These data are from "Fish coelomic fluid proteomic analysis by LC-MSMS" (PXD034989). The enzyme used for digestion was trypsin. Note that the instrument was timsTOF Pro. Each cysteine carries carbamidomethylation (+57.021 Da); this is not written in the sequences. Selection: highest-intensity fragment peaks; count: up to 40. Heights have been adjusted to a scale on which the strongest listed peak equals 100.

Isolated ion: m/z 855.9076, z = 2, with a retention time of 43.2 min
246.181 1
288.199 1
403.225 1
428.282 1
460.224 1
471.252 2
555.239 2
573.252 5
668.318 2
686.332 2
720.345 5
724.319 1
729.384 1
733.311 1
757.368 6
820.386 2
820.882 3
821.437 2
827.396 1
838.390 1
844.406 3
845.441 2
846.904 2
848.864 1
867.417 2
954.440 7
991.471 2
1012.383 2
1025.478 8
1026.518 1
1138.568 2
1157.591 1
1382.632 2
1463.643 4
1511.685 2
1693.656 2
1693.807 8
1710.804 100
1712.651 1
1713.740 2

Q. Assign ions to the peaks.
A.
246.181 y(2)
720.345 y(6)
867.417 y(7)
954.440 y(8)
1025.478 y(9)
1138.568 y(10)
1382.632 y(12)
1511.685 y(13)
820.386 y(14)^2+
573.252 b(5)
686.332 b(6)
757.368 b(7)
844.406 b(8)
991.471 b(9)
733.311 b(13)^2+
555.239 b(5)-18
668.318 b(6)-18
724.319 b(13)-18^2+
846.904 parent-18^2+
1710.804 parent
820.882 y(14)^2+ isotope

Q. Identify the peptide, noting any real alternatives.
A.
* AKEEDLASFTEEDVK (confidence 0.99)

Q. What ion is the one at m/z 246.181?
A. m/z 246.181, ion y(2), the last 2 residues (VK), charge 1+.

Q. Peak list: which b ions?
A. b5, b6, b7, b8, b9 and b13.